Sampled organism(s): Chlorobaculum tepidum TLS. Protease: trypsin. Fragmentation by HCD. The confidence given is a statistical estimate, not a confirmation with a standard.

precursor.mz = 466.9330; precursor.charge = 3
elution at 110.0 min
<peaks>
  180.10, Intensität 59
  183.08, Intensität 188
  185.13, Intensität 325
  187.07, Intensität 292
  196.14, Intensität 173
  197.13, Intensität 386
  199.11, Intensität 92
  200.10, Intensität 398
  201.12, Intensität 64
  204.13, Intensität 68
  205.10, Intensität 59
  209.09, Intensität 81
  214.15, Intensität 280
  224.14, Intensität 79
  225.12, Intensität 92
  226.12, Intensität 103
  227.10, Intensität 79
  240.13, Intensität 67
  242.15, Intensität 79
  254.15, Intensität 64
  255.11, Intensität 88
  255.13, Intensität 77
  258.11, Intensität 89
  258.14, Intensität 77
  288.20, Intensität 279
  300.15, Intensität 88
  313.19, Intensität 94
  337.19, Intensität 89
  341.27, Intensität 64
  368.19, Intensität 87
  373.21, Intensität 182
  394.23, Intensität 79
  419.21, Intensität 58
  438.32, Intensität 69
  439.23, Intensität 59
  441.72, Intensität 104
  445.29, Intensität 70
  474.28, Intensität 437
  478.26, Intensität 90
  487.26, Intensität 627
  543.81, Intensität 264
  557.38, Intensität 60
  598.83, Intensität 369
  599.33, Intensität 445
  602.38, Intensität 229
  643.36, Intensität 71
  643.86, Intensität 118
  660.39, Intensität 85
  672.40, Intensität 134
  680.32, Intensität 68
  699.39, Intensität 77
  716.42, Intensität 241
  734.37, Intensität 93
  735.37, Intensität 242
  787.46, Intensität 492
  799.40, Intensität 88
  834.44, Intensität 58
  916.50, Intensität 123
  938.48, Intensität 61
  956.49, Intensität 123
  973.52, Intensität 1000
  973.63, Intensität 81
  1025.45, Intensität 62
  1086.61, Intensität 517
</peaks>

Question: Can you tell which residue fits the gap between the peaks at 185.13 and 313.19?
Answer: The observed gap, 128.06, agrees with the residue mass of glutamine (Q), 128.06.

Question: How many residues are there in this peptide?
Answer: Number of residues: 12.

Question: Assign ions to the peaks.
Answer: [(973.52, "y8"), (487.26, "y8^2"), (1086.61, "y9"), (787.46, "y6"), (599.33, "y10-NH3^2"), (474.28, "y3"), (200.10, "internal AQ"), (598.83, "y10-H2O^2"), (185.13, "b2"), (187.07, "internal GE"), (214.15, "internal QL-CO"), (288.20, "y2"), (543.81, "y9^2"), (716.42, "y5"), (602.38, "y4"), (916.50, "y7"), (956.49, "y8-NH3"), (313.19, "b3"), (478.26, "y8-H2O^2"), (258.11, "internal GEA"), (300.15, "internal LGE"), (394.23, "y6^2"), (242.15, "internal QL"), (699.39, "y5-NH3"), (643.36, "y11^2")]

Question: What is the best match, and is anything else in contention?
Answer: LAQLGEANKWLR
Reliability: 99%
Next best: none close